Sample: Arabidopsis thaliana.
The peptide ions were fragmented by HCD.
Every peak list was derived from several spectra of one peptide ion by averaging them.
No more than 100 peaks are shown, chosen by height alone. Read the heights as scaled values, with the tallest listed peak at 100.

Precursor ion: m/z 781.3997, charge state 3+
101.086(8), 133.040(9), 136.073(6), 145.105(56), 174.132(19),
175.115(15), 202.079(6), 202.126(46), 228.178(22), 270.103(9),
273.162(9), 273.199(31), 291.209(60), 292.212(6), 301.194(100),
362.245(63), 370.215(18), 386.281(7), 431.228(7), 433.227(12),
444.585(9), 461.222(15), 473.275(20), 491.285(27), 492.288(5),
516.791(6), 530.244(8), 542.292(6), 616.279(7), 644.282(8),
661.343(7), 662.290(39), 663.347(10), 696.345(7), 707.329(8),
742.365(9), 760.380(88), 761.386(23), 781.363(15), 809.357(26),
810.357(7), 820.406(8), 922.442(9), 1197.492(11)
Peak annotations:
291.209: y1
362.245: y2
491.285: y3
760.380: y6
516.791: y7++
202.126: b1
301.194: b2
461.222: b3
662.290: b5
809.357: b6
922.442: b7
1197.492: b9
473.275: y3-H2O
742.365: y6-H2O
530.244: b4-H2O
644.282: b5-H2O
174.132: a1
273.199: a2
433.227: a3
781.363: a6
202.079: int(SN)
270.103: int(PGD)
386.281: int(LK[iTRAQ4plex])
542.292: int(K[iTRAQ4plex]PGD)
661.343: int(C[Carbamidomethyl]DLK[iTRAQ4plex])
133.040: imm(C(cam))
145.105: whole tag
292.212: y1 isotope
492.288: y3 isotope
761.386: y6 isotope
810.357: b6 isotope
Best match: [iTRAQ4plex]-GVC[Carbamidomethyl]SNFLC[Carbamidomethyl]DLK[iTRAQ4plex]PGDEAK[iTRAQ4plex] (prob. 99%)
Source protein: Ferredoxin--NADP reductase, leaf isozyme 1, chloroplastic (LFNR1, Q9FKW6)